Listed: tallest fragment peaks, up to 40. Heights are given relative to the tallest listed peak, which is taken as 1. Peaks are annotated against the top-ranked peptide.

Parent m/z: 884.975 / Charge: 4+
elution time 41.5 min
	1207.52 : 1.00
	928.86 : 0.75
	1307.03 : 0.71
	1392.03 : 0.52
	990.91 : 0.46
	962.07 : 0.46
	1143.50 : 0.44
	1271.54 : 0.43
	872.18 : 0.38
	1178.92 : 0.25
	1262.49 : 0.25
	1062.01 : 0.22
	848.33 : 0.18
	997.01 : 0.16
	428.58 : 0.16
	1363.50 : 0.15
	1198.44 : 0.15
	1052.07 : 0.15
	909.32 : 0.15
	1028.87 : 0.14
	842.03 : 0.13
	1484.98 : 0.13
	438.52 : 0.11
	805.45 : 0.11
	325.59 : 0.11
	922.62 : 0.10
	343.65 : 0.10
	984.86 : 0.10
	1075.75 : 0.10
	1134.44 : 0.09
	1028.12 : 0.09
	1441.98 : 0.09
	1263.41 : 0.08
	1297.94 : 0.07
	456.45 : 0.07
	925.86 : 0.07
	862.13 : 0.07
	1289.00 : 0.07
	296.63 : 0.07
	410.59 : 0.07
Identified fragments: y15++ (862.13); y18++ (997.01); y19++ (1062.01); y20++ (1143.50); y21++ (1178.92); y22++ (1207.52); y22+++ (805.45); y23++ (1271.54); y24++ (1307.03); y25++ (1363.50); y25+++ (909.32); y26++ (1392.03); y28++ (1484.98); y29+++ (1028.12); b5 (456.45); y24-H2O++ (1297.94); y22-H2O++ or y22-NH3++ (1198.44)
Proposed peptides:
  ISIAALSVGLAQGAYEAAKEYAGEREQFGKPIAK, 90%
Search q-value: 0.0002
Residues the ladder does not order: I1-A5, S7-V8, A17-K19, E20-K34

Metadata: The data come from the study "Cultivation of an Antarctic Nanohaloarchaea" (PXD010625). Sample details: run type: fraction series; organism: Candidatus Nanohaloarchaeum antarcticus with Halorubrum lacusprofundi (enrichment co-culture); material: cells (whole cell protein extract); extract: SDS-PAGE gel slice, in-gel trypsin digest; fraction: gel slice below 52 kDa. Proteolysis: trypsin. The mass spectrometer used for acquisition was Orbitrap Fusion Lumos. The fragment scans are low resolution (about ±0.5 m/z).